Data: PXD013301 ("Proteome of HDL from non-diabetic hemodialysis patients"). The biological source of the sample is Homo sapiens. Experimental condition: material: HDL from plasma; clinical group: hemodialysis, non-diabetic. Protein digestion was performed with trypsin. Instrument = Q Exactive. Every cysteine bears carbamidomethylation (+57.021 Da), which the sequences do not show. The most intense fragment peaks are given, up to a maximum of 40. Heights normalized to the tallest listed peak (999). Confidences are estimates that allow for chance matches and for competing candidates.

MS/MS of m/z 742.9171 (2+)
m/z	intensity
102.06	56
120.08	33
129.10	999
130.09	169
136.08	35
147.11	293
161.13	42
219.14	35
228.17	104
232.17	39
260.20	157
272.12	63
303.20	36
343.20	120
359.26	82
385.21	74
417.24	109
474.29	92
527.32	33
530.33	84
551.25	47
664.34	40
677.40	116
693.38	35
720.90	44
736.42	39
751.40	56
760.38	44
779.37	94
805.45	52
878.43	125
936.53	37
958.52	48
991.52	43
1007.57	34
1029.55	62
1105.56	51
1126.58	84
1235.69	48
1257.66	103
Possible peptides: unknown
Observed mass: 1483.820 Da